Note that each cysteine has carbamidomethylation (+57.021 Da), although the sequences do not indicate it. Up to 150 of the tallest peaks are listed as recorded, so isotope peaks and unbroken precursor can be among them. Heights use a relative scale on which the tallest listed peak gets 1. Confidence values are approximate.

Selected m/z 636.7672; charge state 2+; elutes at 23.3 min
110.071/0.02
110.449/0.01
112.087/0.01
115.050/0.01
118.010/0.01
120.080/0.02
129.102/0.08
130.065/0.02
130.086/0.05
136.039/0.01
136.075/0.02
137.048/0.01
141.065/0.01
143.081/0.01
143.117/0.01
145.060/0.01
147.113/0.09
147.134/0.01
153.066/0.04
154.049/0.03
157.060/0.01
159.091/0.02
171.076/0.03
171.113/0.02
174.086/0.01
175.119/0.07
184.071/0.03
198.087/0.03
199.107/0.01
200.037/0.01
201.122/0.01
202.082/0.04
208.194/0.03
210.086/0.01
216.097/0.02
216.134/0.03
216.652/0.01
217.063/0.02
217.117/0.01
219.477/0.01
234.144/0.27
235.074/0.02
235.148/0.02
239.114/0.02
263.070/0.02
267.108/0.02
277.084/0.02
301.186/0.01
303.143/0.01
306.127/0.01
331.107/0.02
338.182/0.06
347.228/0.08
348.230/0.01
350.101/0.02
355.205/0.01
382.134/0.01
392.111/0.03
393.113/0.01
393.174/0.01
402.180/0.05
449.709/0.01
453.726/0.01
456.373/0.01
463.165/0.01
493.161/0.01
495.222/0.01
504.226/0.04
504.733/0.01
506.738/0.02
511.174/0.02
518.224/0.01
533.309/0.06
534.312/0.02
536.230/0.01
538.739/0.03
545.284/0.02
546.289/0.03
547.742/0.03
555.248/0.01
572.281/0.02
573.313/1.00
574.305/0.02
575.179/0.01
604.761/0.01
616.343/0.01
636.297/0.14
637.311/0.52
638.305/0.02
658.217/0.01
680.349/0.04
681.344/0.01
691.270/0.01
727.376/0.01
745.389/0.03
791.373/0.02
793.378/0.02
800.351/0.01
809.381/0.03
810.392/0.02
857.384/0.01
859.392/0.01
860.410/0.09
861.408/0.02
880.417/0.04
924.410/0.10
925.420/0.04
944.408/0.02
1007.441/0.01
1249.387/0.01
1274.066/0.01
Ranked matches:
  GGSM[Oxidation]DEM[Oxidation]WLSK [99%]
Molecular formula: C52H81N13O20S2; Theoretical neutral mass: 1271.5162 Da; Mass error: +2.8 ppm; Intensity explained: 32%; Bonds covered: 9 of 10; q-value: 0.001
Matched peaks: 234.144 y2; 924.410 y7; 860.410 y7-CH4SO; 147.113 y1; 347.228 y3; 129.102 y1-H2O; 533.309 y4; 130.086 y1-NH3; 925.420 y7 isotope; 202.082 b3; 680.349 y5; 504.226 y8-CH4SO++; 809.381 y6; 216.134 y2-H2O; 184.071 b3-H2O; 745.389 y6-CH4SO; 392.111 internal-M[Oxidation]DE; 331.107 b4-H2O; 861.408 y7-CH4SO isotope; 159.091 Imm-W; 534.312 y4 isotope; 235.148 y2 isotope; 791.373 y6-H2O; 350.101 internal-SM[Oxidation]D; 463.165 internal-EM[Oxidation]W; 616.343 y5-CH4SO; 217.117 y2-NH3; 115.050 b2; 536.230 y8++; 604.761 precursor-CH4SO++; 575.179 b6-H2O; 393.113 internal-M[Oxidation]DE isotope; 174.086 a3; 348.230 y3 isotope

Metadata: enzyme=trypsin. For these measurements the instrument was Q Exactive and fragmentation was done by HCD.